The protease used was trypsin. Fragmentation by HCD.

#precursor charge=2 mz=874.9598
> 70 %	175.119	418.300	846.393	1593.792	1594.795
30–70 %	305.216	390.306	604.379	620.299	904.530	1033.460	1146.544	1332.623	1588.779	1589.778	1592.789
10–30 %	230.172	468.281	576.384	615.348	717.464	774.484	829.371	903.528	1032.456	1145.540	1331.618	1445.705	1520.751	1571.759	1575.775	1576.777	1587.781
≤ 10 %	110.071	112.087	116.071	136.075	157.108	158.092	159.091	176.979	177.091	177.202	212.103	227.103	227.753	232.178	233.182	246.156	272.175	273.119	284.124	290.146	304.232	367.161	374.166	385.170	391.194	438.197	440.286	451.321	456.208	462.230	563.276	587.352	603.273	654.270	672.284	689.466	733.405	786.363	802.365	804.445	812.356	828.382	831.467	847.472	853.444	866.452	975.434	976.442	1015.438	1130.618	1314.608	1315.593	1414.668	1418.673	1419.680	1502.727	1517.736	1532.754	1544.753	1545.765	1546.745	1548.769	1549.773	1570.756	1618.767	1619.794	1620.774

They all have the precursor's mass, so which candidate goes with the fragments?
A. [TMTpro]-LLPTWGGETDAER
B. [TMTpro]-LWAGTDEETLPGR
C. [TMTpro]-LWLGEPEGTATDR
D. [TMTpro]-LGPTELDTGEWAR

C, peptide [TMTpro]-LWLGEPEGTATDR. Matched b and y ions per candidate: 3 for A, 5 for B, 16 for C and 4 for D.

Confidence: secure, 99%
Ion assignments: 112.087 [immonium R-NH3]; 157.108 [y1-H2O]; 158.092 [y1-NH3]; 159.091 [immonium W]; 175.119 [y1]; 273.119 [y2-NH3]; 284.124 [internal GEP]; 290.146 [y2]; 305.216 [whole tag]; 374.166 [y3-NH3]; 385.170 [internal PEGT]; 390.306 [a1]; 391.194 [y3]; 418.300 [b1]; 456.208 [internal PEGTA]; 462.230 [y4]; 563.276 [y5]; 576.384 [a2]; 603.273 [y6-NH3]; 604.379 [b2]; 620.299 [y6]; 689.466 [a3]; 717.464 [b3]; 774.484 [b4]; 828.382 [y8-H2O]; 829.371 [y8-NH3]; 846.393 [y8]; 866.452 [precursor-NH3++]; 903.528 [b5]; 904.530 [b5 isotope]; 975.434 [y9]; 1015.438 [y10-NH3]; 1032.456 [y10]; 1145.540 [y11]; 1314.608 [y12-NH3]; 1331.618 [y12]